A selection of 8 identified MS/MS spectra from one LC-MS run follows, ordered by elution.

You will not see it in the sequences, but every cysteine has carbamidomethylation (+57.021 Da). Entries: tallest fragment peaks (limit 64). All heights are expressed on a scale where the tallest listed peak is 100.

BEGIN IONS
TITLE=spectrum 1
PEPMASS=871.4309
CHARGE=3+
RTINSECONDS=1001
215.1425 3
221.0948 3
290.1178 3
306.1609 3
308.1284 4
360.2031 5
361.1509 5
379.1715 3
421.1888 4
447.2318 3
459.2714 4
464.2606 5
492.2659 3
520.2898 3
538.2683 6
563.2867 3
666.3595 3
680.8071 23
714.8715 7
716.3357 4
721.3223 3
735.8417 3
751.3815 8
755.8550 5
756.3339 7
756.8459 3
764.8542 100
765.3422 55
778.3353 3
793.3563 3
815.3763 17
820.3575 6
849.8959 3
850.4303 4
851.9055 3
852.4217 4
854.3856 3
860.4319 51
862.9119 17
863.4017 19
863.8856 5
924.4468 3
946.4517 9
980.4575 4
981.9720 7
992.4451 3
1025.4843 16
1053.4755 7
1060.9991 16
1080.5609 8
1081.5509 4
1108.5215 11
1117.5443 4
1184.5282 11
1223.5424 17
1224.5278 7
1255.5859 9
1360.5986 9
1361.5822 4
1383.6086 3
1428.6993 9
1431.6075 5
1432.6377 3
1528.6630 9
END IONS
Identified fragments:
* 221.0948 = b2
* 290.1178 = b3-H2O
* 308.1284 = b3
* 361.1509 = b4-H2O
* 447.2318 = y4
* 563.2867 = b6
* 714.8715 = y13^2
* 716.3357 = y7-NH3
* 815.3763 = b17^2
* 851.9055 = y16-NH3^2
* 852.4217 = y8-H2O
* 860.4319 = y16^2
* 862.9119 = b18-H2O^2
* 863.4017 = b18-NH3^2
* 946.4517 = y18^2
* 981.9720 = y19^2
* 1025.4843 = y20^2
* 1060.9991 = y21^2
* 1080.5609 = y10
* 1108.5215 = y22-H2O^2
* 1117.5443 = y22^2
* 1184.5282 = b13
* 1428.6993 = y13
First choice: YGSALASAGDPGHPNHPLHASQNSAR
Confidence in the match: 0.90
Alternatives: none found
Modified residues: none
Theoretical neutral mass: 2611.2276 Da
Bonds covered: 12 of 25
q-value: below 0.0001

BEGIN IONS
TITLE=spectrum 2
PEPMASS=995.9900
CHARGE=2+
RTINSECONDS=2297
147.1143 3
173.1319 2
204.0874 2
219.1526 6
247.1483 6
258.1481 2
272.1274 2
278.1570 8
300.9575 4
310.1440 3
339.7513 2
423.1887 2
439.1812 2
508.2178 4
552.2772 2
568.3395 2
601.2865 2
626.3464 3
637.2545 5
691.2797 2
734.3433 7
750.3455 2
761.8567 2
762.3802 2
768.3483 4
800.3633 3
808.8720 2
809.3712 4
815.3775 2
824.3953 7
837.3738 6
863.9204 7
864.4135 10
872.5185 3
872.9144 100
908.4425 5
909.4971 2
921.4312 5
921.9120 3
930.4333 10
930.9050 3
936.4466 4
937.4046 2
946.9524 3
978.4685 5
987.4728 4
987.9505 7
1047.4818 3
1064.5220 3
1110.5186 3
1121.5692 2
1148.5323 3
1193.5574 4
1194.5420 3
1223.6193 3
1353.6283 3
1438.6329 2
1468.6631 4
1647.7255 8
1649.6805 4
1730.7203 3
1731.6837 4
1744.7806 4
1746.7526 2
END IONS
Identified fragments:
* 147.1143 = y1
* 219.1526 = a2
* 247.1483 = b2
* 278.1570 = y2
* 310.1440 = int PPD
* 508.2178 = y4
* 750.3455 = y6
* 815.3775 = y14-H2O^2
* 824.3953 = y14^2
* 837.3738 = y7
* 863.9204 = y15-H2O^2
* 864.4135 = y15-NH3^2
* 872.9144 = y15^2
* 936.4466 = y8
* 987.4728 = precursor-NH3^2
* 1047.4818 = y9-NH3
* 1064.5220 = y9
* 1193.5574 = y10
* 1223.6193 = b11-H2O
* 1647.7255 = y14
* 1744.7806 = y15
First choice: VFPPDEIEQVSNKDDMK
Confidence in the match: 0.99
Alternatives: none found
Modified residues: none
Theoretical neutral mass: 1989.9354 Da
Bonds covered: 10 of 16
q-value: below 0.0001

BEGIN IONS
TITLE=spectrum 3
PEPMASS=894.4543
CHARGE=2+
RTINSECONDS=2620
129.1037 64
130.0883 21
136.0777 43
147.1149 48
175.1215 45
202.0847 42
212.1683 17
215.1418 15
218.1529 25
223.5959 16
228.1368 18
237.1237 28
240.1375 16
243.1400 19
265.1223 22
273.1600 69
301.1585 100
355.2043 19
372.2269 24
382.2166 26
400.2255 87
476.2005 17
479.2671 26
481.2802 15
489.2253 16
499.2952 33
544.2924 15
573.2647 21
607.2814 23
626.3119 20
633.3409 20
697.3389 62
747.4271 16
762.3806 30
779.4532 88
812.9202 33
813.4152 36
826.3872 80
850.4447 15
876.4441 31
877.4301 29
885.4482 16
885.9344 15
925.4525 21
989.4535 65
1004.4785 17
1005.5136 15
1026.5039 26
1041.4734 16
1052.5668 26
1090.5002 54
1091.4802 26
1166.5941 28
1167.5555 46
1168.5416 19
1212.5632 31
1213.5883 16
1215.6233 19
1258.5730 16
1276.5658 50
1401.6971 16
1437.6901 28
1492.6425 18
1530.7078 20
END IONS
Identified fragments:
* 129.1037 = y1-H2O
* 130.0883 = y1-NH3
* 136.0777 = imm. Y
* 147.1149 = y1
* 240.1375 = b2-H2O
* 747.4271 = y7
* 885.4482 = precursor-H2O^2
* 885.9344 = precursor-NH3^2
* 1052.5668 = y10
* 1215.6233 = y11
* 1401.6971 = y13
* 1530.7078 = y14
First choice: KEEADYSAFGTDTLIK
Confidence in the match: 0.90
Alternatives: none found
Modified residues: none
Theoretical neutral mass: 1786.8625 Da
Bonds covered: 6 of 15
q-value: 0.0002

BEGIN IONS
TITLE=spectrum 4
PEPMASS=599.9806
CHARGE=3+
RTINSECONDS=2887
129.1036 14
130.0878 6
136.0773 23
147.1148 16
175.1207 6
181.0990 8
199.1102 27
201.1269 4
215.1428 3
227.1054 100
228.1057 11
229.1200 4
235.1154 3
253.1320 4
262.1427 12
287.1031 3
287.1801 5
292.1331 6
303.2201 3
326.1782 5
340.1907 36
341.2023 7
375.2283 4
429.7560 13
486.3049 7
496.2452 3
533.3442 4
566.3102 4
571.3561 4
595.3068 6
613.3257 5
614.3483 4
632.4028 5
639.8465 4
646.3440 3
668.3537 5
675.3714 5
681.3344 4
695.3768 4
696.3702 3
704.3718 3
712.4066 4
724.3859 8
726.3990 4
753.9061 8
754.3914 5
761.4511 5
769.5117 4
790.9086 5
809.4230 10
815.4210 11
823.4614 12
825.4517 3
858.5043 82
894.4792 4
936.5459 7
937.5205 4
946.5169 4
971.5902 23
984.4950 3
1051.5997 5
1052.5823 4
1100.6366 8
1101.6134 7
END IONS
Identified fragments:
* 136.0773 = imm. Y
* 175.1207 = y1
* 292.1331 = b2
* 566.3102 = y4
* 639.8465 = y10^2
* 681.3344 = b11^2
* 695.3768 = y11-H2O^2
* 704.3718 = y11^2
* 753.9061 = y12^2
* 809.4230 = y6
First choice: YQVELENLKDEYVR
Confidence in the match: 0.90
Alternatives: none found
Modified residues: none
Theoretical neutral mass: 1796.8945 Da
Bonds covered: 7 of 13
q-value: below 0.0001

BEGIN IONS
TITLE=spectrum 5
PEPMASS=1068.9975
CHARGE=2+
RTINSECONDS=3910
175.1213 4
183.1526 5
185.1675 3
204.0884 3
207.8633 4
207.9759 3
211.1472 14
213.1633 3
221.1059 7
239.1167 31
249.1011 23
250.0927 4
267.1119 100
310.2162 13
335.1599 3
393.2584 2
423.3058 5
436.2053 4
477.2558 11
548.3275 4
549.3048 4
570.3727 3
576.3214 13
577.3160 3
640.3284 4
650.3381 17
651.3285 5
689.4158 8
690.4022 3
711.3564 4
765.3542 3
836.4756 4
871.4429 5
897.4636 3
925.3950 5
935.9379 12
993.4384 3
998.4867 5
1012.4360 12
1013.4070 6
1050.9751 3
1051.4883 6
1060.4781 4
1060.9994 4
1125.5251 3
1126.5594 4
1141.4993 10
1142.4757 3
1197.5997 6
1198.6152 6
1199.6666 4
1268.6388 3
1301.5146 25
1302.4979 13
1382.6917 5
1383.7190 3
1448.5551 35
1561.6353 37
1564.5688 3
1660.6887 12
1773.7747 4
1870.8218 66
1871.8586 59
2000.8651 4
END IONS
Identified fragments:
* 175.1213 = y1
* 183.1526 = int PL-CO
* 211.1472 = int PL
* 239.1167 = a2
* 249.1011 = b2-H2O
* 267.1119 = b2
* 310.2162 = int PLV
* 436.2053 = y3
* 477.2558 = b4
* 548.3275 = a5
* 570.3727 = int PLVLF
* 576.3214 = b5
* 650.3381 = y5
* 689.4158 = b6
* 765.3542 = y6
* 836.4756 = b7
* 925.3950 = y7
* 935.9379 = y15^2
* 1012.4360 = y8
* 1060.4781 = precursor-NH3^2
* 1125.5251 = b9
* 1301.5146 = y10
* 1448.5551 = y11
* 1561.6353 = y12
* 1660.6887 = y13
* 1773.7747 = y14
* 1870.8218 = y15
First choice: HEPLVLFCESCDTLTCR
Confidence in the match: 0.99
Alternatives: none found
Modified residues: only the fixed ones
Theoretical neutral mass: 2135.9438 Da
Bonds covered: 12 of 16
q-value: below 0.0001
Another precursor seems to contribute: VLTAEELNAAQTSVAYGCIK/2 at m/z 1069.56, with b2 213.1633, y6 711.3564, y8 897.4636, y11 1197.5997, y12 1268.6388, y13 1382.6917

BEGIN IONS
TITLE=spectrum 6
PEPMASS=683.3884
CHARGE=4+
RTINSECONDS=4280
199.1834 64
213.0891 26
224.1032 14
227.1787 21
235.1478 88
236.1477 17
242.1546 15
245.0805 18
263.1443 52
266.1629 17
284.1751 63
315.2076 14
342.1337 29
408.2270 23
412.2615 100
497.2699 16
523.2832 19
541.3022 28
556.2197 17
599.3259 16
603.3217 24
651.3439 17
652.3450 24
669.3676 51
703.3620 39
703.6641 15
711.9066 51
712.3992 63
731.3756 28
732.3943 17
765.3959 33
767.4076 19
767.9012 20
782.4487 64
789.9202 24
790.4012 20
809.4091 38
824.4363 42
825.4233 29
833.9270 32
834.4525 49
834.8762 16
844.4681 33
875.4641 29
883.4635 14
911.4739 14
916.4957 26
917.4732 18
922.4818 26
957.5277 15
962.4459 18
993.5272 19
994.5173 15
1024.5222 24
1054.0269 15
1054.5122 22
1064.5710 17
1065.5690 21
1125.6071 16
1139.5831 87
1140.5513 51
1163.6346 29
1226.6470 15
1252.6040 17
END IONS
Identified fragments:
* 242.1546 = int AAV
* 315.2076 = y3
* 412.2615 = y4
* 497.2699 = b10^2
* 541.3022 = y5
* 652.3450 = y6-NH3
* 669.3676 = y6
* 782.4487 = y7
* 809.4091 = b8
* 916.4957 = b19-H2O^2
* 922.4818 = b9
* 993.5272 = b10
* 1064.5710 = b11
* 1065.5690 = b11 13C
* 1125.6071 = y11-NH3
* 1163.6346 = b12
First choice: AVEMHAAVIAAVKPLSSSSVLQEPPAK
Confidence in the match: 0.90
Alternatives: none found
Modified residues: none
Theoretical neutral mass: 2729.4786 Da
Bonds covered: 10 of 26
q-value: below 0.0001

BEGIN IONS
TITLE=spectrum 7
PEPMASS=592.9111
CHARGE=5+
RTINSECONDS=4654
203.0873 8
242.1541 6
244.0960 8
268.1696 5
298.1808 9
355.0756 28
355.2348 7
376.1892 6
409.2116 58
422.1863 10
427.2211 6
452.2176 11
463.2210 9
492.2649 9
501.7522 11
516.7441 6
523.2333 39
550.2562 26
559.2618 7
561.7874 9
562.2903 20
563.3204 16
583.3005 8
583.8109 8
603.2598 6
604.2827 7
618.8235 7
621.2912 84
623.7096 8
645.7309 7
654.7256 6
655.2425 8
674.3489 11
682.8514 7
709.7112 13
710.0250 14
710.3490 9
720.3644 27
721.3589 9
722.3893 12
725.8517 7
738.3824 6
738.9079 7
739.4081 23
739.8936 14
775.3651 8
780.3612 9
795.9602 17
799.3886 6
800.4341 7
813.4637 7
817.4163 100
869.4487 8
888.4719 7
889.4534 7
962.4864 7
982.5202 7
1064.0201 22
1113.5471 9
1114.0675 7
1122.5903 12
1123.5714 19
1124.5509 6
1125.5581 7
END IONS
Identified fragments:
* 422.1863 = y3
* 427.2211 = int PTID
* 452.2176 = b8^2
* 501.7522 = b9^2
* 523.2333 = y4
* 725.8517 = b13^2
First choice: HYHGHLSAVYGLDLHPTIDVLVTCSR
Confidence in the match: 0.90
Alternatives: none found
Modified residues: only the fixed ones
Theoretical neutral mass: 2959.4763 Da
Bonds covered: 5 of 25
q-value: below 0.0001

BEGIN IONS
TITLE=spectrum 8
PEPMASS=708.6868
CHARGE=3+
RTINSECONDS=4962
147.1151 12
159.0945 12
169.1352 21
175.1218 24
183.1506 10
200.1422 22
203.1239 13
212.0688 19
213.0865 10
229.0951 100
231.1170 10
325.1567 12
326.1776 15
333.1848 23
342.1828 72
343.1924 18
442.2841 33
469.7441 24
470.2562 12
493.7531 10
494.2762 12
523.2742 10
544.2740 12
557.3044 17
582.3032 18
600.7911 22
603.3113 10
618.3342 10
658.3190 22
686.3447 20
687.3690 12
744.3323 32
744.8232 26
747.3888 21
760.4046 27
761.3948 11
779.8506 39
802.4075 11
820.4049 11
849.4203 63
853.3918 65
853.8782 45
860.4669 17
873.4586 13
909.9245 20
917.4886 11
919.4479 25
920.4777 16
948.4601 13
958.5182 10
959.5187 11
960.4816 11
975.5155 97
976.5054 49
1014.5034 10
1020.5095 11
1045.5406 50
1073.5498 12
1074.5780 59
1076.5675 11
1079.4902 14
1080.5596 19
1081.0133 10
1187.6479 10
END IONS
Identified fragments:
* 175.1218 = y1
* 326.1776 = y3-NH3
* 442.2841 = y4
* 523.2742 = y9^2
* 557.3044 = y5
* 582.3032 = b5-H2O
* 686.3447 = y6
* 820.4049 = b7
* 849.4203 = y7
* 919.4479 = b8
* 948.4601 = y8
* 1045.5406 = y9
* 1079.4902 = b9
First choice: EPPLYYGVCPVYEDVPAR
Confidence in the match: 0.90
Alternatives: none found
Modified residues: only the fixed ones
Theoretical neutral mass: 2123.0034 Da
Bonds covered: 9 of 17
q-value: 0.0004

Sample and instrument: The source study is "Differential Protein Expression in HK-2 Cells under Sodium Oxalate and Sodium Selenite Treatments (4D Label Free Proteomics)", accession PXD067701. The sample was sourced from Homo sapiens. Human proximal tubular HK-2 cells were exposed to sodium oxalate (with sodium selenite also studied) to investigate oxalate-induced injury and ferroptosis by label-free proteomics. These runs hold untreated HK-2 cells and sodium oxalate-treated cells, three replicates each. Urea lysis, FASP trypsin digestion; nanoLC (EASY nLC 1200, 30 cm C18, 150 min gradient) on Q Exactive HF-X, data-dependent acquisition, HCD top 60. Conditions of this sample: strain: HK-2; material: cells; treatment: sodium oxalate. The proteins underwent trypsin digestion. Peptide fragmentation: HCD.